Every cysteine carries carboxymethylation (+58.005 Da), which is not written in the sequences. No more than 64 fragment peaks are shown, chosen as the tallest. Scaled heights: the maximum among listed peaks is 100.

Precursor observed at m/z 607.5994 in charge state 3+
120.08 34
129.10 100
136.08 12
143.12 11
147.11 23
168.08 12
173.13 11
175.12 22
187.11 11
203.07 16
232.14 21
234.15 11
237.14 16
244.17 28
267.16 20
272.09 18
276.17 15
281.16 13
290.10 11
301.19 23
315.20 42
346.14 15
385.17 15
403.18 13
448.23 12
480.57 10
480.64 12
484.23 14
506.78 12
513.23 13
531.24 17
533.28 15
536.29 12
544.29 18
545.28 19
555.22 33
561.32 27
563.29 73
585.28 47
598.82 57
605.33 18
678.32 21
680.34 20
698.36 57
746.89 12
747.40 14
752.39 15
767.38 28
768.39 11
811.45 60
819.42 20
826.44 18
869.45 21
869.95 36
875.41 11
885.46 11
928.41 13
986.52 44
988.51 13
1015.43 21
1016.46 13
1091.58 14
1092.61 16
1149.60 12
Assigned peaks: 120.08 [imm F], 129.10 [y1-H2O], 147.11 [y1], 244.17 [y2], 513.23 [b5-H2O], 531.24 [b5], 533.28 [y4], 678.32 [b6], 680.34 [y5], 767.38 [y6], 875.41 [b8-H2O], 1015.43 [y8]
Candidates:
1. KEEGSFQSCSFCKPK - 0.99
Mods: only the fixed ones
Chemical formula: C77H117N19O28S2
Theoretical neutral mass: 1819.7757 Da
Share of listed intensity explained: 23%
Source protein: Gremlin-1 (GREM1, O60565)
Protein's organism: Homo sapiens
Neutral mass: 1819.776 Da

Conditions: In terms of species, the sample is from Homo sapiens. Conditions of this sample: material: immortalized podocytes, streptavidin pulldown; treatment: BioID bait Cdc42; genotype: wild type. The digest was prepared with trypsin. MS used: Orbitrap Fusion.